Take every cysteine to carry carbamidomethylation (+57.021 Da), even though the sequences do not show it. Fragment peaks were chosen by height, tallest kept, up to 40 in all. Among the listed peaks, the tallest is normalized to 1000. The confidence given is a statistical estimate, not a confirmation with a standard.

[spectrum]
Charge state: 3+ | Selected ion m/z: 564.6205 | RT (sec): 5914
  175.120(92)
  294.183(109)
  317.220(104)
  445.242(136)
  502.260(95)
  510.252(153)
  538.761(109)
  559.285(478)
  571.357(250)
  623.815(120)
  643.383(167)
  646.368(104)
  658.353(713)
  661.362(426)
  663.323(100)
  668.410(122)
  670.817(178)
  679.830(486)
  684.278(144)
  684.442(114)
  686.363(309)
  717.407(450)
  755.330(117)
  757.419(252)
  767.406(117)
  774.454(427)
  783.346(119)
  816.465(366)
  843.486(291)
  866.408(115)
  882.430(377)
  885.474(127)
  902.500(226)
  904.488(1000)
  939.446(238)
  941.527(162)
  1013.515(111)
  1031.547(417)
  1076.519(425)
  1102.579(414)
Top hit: SSSALAVGHDSGMVVFK
Certainty: 0.90
Mods: none | Elemental formula: C73H118N20O24S | Mass error: +2.8 ppm | Backbone bonds with an ion: 6 of 16 | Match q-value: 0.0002 | Protein match: Coatomer alpha subunit, putative (BN1205_090650, B9QK32) | Residues: 313-329 | Residues whose order the peaks leave open: S1-L5, A6-V7, S11-V15, F16-K17
Interpreted peaks:
294.18	y2
510.25	y9 2+
538.76	y10 2+
623.82	y12 2+
767.41	y7
882.43	y8
1076.52	y10

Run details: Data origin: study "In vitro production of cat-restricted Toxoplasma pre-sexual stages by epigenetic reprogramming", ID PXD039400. The study's record names Homo sapiens and Toxoplasma gondii RH. Infected human fibroblasts were lysed in cell lysis buffer. Proteins were stacked on a NuPAGE gel and digested in-gel with trypsin. NanoLC-MS/MS used a 200 cm µPAC column, a 360-min gradient and a Q Exactive HF. Experimental condition: strain: RH AP2XII-1 mAID / AP2XI-2 mAID; material: infected human foreskin fibroblast cells; genotype: AP2XII-1 and AP2XI-2 conditional double knockdown (auxin-inducible degron); treatment: indole-3-acetic acid (AP2 depletion); time: 48 h; medium: DMEM with 10% fetal bovine serum. The proteins were cleaved with trypsin. MS used: Q Exactive HF.